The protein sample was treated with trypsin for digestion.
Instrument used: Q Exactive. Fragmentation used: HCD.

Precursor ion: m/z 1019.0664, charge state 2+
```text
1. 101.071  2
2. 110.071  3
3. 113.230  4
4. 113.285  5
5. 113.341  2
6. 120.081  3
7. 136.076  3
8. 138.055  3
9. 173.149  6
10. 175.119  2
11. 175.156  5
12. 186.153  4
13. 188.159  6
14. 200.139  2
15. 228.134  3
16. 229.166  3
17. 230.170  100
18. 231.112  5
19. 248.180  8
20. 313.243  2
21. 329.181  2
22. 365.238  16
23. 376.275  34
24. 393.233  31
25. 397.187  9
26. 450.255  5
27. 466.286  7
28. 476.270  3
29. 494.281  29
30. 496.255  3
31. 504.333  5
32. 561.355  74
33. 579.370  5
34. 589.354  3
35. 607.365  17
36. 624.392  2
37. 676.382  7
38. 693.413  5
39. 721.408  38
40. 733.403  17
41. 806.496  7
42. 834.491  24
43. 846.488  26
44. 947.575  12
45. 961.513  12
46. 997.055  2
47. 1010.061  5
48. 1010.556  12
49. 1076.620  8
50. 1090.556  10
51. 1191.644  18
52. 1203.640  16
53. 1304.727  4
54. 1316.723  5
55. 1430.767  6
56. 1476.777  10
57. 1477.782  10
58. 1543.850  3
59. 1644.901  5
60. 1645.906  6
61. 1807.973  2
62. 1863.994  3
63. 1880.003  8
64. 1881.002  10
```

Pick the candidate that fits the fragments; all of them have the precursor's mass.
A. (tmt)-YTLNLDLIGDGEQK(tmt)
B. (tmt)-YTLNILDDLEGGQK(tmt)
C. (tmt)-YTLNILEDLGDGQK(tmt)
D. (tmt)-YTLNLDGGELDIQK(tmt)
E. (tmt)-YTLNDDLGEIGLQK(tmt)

C, i.e. (tmt)-YTLNILEDLGDGQK(tmt).

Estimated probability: 99%
Labelled peaks:
| m/z | ion |
|---|---|
| 101.071 | imm(Q) |
| 136.076 | imm(Y) |
| 200.139 | int(LN-CO) |
| 228.134 | int(LN) |
| 230.170 | cleaved tag |
| 329.181 | int(TLN) |
| 365.238 | a1 |
| 376.275 | y1 |
| 393.233 | b1 |
| 466.286 | a2 |
| 476.270 | b2-H2O |
| 494.281 | b2 |
| 504.333 | y2 |
| 561.355 | y3 |
| 579.370 | a3 |
| 589.354 | b3-H2O |
| 607.365 | b3 |
| 676.382 | y4 |
| 693.413 | a4 |
| 721.408 | b4 |
| 733.403 | y5 |
| 806.496 | a5 |
| 834.491 | b5 |
| 846.488 | y6 |
| 947.575 | b6 |
| 961.513 | y7 |
| 1010.061 | p-H2O²⁺ |
| 1010.556 | p-NH3²⁺ |
| 1076.620 | b7 |
| 1090.556 | y8 |
| 1191.644 | b8 |
| 1203.640 | y9 |
| 1304.727 | b9 |
| 1316.723 | y10 |
| 1430.767 | y11 |
| 1476.777 | b11 |
| 1477.782 | b11 13C |
| 1543.850 | y12 |
| 1644.901 | y13 |
| 1645.906 | y13 13C |